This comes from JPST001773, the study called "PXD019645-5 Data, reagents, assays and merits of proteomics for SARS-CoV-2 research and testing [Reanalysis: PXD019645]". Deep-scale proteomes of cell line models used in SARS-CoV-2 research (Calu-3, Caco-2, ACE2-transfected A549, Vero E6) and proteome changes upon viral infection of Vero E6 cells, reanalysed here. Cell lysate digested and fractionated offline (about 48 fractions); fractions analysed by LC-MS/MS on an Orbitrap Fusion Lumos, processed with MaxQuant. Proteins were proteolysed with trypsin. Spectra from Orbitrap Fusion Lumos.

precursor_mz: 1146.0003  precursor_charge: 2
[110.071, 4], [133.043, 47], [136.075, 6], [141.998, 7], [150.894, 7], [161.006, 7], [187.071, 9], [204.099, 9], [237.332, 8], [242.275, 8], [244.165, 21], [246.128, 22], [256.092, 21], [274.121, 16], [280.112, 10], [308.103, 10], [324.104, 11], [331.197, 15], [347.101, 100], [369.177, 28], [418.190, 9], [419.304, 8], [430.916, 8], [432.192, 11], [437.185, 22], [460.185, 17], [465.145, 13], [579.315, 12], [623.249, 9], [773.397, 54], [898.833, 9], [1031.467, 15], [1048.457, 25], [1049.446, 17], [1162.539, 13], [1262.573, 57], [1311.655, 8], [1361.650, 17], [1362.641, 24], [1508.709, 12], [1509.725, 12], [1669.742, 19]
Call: GEC(cam)LYC(cam)FVTLC(cam)DGHTFSPK
Match confidence: 0.99
Runners-up: none
Modifications: carbamidomethylation on C3, carbamidomethylation on C6 and carbamidomethylation on C11; Molecular formula: C100H147N25O31S3; Bond coverage: 12 of 18; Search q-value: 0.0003
Peak labels:
110.071 → Imm-H
133.043 → Imm-C(cam)
136.075 → Imm-Y
187.071 → b2
244.165 → y2
246.128 → internal C(cam)L-28
274.121 → internal C(cam)L
331.197 → y3
347.101 → b3
432.192 → a4
437.185 → internal C(cam)LY
460.185 → b4
579.315 → y5
623.249 → b5
773.397 → y7
1048.457 → y9
1262.573 → y11
1361.650 → y12
1508.709 → y13
1509.725 → y13 M+1